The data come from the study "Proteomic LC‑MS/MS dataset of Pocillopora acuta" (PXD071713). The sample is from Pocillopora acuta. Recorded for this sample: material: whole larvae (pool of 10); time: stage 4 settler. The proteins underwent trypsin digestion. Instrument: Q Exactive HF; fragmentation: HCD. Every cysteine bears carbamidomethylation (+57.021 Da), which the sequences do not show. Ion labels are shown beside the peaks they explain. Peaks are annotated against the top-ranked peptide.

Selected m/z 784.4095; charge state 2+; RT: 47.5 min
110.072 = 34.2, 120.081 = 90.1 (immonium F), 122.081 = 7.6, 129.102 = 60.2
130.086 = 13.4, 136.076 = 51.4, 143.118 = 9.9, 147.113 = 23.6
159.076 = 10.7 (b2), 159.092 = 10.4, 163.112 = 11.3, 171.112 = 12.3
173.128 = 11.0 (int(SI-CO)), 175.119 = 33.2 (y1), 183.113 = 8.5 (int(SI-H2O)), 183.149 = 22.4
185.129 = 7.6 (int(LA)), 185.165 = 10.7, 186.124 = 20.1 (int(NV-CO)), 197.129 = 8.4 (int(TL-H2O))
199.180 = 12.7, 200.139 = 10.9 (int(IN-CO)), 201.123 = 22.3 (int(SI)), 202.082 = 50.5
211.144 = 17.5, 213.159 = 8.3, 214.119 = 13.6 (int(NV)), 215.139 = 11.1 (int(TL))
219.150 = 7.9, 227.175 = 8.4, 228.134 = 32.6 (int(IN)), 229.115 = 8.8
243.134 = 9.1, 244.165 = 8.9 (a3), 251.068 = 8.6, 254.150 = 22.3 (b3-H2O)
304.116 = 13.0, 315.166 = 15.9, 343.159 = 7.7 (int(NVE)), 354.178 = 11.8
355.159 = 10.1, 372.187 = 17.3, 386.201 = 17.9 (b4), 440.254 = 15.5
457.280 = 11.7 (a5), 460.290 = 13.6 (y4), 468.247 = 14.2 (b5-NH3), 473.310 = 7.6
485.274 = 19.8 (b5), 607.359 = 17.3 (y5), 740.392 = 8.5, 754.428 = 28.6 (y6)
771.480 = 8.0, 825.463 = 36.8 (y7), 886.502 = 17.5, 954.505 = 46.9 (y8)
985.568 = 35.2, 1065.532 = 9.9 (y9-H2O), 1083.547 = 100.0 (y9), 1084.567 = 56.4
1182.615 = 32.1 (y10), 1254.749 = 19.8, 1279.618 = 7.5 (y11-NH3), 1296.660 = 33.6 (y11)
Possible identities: {"ASINVEEAFFTLAR": "secure"}
Elemental formula: C71H110N18O22 | Monoisotopic mass: 1566.8042 Da | Precursor error: +0.2 ppm | Bonds covered: 10 of 13 | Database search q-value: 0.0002 | Precursor neutral mass: 1566.804 Da | Residues whose order the peaks leave open: A1-S2, T11-A13
Likely co-fragmented peptide: SNIGLVVDNLANIVK, charge 2, m/z 784.95; its peaks: y1 147.113, b2 202.082, b3 315.166, b4 372.187, y4 473.310, y8 886.502, y9 985.568, y12 1254.749